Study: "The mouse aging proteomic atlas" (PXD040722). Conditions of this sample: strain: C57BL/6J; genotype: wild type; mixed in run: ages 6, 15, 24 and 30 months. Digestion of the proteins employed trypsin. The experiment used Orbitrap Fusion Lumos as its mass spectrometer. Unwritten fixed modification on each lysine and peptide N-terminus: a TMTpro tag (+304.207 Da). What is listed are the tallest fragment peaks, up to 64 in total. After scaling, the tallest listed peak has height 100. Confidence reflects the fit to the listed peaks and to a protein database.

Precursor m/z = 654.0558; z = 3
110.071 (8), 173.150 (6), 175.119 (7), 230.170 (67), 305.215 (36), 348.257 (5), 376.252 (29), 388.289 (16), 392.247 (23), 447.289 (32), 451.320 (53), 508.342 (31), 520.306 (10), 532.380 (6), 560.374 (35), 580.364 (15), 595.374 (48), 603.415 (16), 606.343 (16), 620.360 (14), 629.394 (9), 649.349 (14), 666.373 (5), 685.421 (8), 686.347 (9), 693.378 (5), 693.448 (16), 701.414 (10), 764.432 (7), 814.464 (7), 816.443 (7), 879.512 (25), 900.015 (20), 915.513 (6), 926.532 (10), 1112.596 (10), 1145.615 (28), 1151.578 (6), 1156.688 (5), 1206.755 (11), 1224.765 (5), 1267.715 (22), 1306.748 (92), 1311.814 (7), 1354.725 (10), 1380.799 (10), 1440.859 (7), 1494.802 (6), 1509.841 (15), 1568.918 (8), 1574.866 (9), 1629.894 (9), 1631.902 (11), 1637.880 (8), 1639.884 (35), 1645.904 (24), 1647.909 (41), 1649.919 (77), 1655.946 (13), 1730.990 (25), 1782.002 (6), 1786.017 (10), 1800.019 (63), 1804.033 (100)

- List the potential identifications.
  SQEKGELEK, probability 99%

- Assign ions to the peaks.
  intact tag 305.215; b1 392.247; y1 451.320; b2 520.306; y2 580.364; b3 649.349; y3 693.448; y5 879.512; b6 1267.715; y6 1311.814; b7 1380.799; y7 1440.859; b8 1509.841; y8 1568.918

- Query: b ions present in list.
  b1, b2, b3, b6, b7 and b8.

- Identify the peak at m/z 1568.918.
  Identity of m/z 1568.918: y8 - the last 8 residues (QEKGELEK), charge 1+.

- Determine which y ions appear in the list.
  y1, y2, y3, y5, y6, y7 and y8.